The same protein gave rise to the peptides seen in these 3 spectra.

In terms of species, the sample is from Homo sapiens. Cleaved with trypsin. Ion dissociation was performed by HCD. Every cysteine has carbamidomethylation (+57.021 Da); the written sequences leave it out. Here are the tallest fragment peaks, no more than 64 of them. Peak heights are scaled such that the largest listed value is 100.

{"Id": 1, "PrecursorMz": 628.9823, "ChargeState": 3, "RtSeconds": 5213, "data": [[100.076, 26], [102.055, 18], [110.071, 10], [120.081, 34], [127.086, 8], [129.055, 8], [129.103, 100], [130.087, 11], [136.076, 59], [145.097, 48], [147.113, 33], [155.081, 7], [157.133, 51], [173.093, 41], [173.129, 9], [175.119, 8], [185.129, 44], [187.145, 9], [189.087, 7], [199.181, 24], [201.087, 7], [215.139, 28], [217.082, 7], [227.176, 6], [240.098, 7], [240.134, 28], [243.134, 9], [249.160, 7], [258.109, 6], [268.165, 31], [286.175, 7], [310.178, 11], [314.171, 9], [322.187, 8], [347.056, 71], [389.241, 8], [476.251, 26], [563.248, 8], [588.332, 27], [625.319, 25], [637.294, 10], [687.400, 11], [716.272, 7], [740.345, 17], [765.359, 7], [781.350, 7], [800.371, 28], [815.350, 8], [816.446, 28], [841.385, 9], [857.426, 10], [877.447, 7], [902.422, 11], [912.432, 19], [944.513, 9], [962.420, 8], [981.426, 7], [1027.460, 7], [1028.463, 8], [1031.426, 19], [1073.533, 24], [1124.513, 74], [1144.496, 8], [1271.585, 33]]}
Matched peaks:
ion	m/z
y1 +K	147.113
y2 +Y	310.178
y5 +SEV	625.319
y6 +D	740.345
y7 +T	841.385
y8 +A	912.432
y9 +D	1027.460
y10 +P	1124.513
y11 +F	1271.585
y14++ +AEK	800.371
b2 +AT	173.093
b3 +L	286.175
y1-H2O	129.103
y1-NH3	130.087
b2-H2O	155.081
b3-H2O	268.165
a2	145.097
internal LAE	314.171
internal AEKF	476.251
Imm-E	102.055
Imm-F	120.081
Imm-Y	136.076
y9 13C	1028.463
Suggested sequence: ATLAEKFPDATDSEVYK (0.99)

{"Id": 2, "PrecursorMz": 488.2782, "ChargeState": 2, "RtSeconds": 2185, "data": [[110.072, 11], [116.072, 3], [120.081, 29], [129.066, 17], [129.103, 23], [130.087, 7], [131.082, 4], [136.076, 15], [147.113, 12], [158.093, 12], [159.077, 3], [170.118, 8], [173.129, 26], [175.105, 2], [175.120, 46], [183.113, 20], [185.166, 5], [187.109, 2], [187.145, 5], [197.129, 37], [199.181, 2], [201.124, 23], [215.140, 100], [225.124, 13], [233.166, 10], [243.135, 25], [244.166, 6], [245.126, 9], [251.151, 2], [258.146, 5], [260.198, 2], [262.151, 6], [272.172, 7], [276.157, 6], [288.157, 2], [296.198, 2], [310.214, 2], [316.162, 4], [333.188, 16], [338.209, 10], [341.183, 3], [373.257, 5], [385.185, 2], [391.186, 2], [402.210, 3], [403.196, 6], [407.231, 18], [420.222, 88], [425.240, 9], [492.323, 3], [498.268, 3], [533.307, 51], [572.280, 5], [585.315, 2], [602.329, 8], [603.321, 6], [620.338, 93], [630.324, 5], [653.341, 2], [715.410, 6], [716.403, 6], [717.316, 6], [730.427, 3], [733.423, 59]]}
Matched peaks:
ion	m/z
y1 +R	175.120
y2 +S	262.151
y3 +A	333.188
y4 +S	420.222
y5 +L	533.307
y6 +S	620.338
y7 +L	733.423
b2 +EI	243.135
y1-NH3	158.093
y2-NH3	245.126
y3-NH3	316.162
y4-H2O	402.210
y4-NH3	403.196
y6-H2O	602.329
y7-H2O	715.410
y7-NH3	716.403
b2-H2O	225.124
b3-H2O	338.209
b4-H2O	425.240
a2	215.140
internal SA-CO	131.082
internal SA	159.077
internal LS-CO	173.129
internal LS-H2O	183.113
internal LS	201.124
internal SLS	288.157
Suggested sequence: EILSLSASR (0.99)

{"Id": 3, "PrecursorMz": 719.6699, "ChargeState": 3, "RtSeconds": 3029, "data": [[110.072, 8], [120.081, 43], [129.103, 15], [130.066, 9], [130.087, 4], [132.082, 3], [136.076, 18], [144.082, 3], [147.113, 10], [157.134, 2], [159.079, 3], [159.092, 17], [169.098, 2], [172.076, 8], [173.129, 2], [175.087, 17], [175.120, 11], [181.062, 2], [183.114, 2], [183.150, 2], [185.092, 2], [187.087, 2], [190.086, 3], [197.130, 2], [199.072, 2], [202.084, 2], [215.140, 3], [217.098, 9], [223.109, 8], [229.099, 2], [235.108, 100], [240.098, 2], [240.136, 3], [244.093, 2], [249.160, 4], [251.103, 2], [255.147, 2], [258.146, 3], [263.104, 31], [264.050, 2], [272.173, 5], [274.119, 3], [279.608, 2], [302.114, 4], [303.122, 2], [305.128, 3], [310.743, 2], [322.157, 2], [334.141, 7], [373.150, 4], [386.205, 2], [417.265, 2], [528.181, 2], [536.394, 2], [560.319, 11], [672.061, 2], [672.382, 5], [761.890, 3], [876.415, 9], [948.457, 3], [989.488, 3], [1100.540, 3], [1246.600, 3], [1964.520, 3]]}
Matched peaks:
ion	m/z
y1 +K	147.113
y4 +REQ	560.319
y7 +NSD	876.415
y8 +L	989.488
y10 +EQ	1246.600
y12++ +YL	761.890
b2 +DF	263.104
b3 +A	334.141
y1-H2O	129.103
y1-NH3	130.087
y2-NH3	258.146
y3-H2O	386.205
y9-NH3	1100.540
a2	235.108
internal NS	202.084
internal DW-CO	274.119
internal DW	302.114
internal ADW	373.150
Imm-F	120.081
Imm-Y	136.076
Imm-W	159.092
Suggested sequence: DFADWYLEQLNSDREQK (0.99)

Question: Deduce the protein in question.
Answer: Ras GTPase-activating-like protein IQGAP3 (IQGAP3, Q86VI3).